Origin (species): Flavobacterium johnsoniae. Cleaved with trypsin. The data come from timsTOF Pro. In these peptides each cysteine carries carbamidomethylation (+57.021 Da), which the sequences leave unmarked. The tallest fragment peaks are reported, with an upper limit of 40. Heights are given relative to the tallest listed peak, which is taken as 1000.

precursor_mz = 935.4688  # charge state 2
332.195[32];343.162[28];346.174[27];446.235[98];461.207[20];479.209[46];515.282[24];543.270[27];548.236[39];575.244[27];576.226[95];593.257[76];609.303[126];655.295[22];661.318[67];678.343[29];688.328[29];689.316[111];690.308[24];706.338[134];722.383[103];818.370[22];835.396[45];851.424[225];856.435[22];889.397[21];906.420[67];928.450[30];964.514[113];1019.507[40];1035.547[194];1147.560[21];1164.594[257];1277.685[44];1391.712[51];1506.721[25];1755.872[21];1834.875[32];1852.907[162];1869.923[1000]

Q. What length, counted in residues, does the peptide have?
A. The peptide is 16 residues long.

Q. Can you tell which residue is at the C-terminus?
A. Lysine, i.e. K.

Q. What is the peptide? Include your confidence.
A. YSLDNIEAIELYNGQK (0.99)

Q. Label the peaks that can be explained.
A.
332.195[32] y3;343.162[28] int(LDN);346.174[27] b3-18;446.235[98] y4;461.207[20] b4-18;479.209[46] b4;515.282[24] ?;543.270[27] ?;548.236[39] ?;575.244[27] b5-18;576.226[95] b5-17;593.257[76] b5;609.303[126] y5;655.295[22] ?;661.318[67] ?;678.343[29] a6;688.328[29] b6-18;689.316[111] b6-17;690.308[24] ?;706.338[134] b6;722.383[103] y6;818.370[22] b7-17;835.396[45] b7;851.424[225] y7;856.435[22] ?;889.397[21] b8-17;906.420[67] b8;928.450[30] ?;964.514[113] y8;1019.507[40] b9;1035.547[194] y9;1147.560[21] y10-17;1164.594[257] y10;1277.685[44] y11;1391.712[51] y12;1506.721[25] y13;1755.872[21] ?;1834.875[32] ?;1852.907[162] ?;1869.923[1000] parent